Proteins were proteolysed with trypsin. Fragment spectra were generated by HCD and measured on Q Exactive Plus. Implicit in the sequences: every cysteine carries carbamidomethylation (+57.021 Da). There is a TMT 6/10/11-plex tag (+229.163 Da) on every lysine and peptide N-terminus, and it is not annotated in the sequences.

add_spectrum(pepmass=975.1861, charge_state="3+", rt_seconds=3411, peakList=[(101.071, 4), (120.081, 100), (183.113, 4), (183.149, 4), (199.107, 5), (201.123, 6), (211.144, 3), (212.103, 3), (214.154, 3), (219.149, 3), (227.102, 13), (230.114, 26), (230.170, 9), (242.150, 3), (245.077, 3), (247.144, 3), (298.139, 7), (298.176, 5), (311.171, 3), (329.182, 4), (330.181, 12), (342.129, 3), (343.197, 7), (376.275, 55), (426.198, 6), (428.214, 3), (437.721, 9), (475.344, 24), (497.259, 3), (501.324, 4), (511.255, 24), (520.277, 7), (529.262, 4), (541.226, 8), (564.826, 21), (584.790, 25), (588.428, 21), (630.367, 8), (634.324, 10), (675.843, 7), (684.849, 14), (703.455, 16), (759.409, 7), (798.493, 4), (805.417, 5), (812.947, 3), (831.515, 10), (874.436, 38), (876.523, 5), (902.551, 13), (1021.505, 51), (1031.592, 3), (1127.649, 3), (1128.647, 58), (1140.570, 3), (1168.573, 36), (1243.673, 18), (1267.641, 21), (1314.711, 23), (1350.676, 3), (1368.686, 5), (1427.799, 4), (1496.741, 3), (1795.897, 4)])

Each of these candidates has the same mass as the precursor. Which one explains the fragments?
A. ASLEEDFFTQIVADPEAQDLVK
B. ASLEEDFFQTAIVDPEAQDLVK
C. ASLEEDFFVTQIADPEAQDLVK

C

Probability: 99%
Assigned peaks: imm. Q (101.071), imm. F (120.081), int SL-H2O (183.113), int PE-CO (199.107), int SL (201.123), int TQ-H2O (212.103), int QI-CO (214.154), int FV-CO (219.149), int PE (227.102), int TQ (230.114), whole tag (230.170), int QI (242.150), int ED (245.077), int FV (247.144), int PEA (298.139), int VTQ-H2O (311.171), int VTQ (329.182), int DPE (342.129), int TQI (343.197), y1 (376.275), int PEAQ (426.198), int QIAD (428.214), y2 (475.344), b3 (501.324), int PEAQD (541.226), y8++ (564.826), y3 (588.428), b4 (630.367), y4 (703.455), b5 (759.409), y5 (831.515), b6 (874.436), y6 (902.551), b7 (1021.505), y7 (1031.592), y8 (1128.647), b8 (1168.573), y9 (1243.673), b9 (1267.641), y10 (1314.711), b10-H2O (1350.676), b10 (1368.686), y11 (1427.799), b11 (1496.741), b14 (1795.897)